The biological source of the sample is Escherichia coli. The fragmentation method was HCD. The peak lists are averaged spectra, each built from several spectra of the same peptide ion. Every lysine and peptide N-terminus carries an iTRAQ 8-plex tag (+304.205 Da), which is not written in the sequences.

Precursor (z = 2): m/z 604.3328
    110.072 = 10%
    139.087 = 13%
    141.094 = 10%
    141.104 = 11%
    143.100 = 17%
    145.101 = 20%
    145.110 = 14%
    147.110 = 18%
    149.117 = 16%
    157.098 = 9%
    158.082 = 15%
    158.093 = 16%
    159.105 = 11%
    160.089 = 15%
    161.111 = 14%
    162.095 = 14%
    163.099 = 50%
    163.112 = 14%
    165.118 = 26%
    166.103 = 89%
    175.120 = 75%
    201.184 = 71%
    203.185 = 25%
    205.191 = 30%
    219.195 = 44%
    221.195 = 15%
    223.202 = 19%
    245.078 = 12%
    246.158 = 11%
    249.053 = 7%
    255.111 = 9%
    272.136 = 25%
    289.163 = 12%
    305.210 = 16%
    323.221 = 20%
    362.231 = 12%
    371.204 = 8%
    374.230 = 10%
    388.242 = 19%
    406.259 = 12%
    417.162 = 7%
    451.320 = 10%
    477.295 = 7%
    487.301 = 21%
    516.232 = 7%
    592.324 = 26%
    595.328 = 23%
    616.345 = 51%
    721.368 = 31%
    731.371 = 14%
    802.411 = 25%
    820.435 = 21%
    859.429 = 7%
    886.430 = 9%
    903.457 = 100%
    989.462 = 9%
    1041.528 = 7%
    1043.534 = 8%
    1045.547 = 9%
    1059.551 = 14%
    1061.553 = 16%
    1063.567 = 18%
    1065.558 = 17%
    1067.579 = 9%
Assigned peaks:
175.120 → y1
616.345 → y5
721.368 → b4
592.324 → b3
272.136 → y2-NH3
802.411 → y7
595.328 → precursor-H2O 2+
820.435 → b5
487.301 → y4
158.093 → y1-NH3
305.210 → whole tag
731.371 → y6
406.259 → b1
289.163 → y2
371.204 → y3-NH3
477.295 → b2
Candidates, best first: {"TADEVVNR": "confident"}
PTMs: only the fixed ones
Chemical formula: C43[13C]7H86N15[15N]O18
Calculated mass: 1206.6511 Da
Explained intensity: 29%
Bonds covered: 7 of 7
From protein: Isochorismatase family protein YecD (yecD, P0ADI7)
Protein's organism: Escherichia coli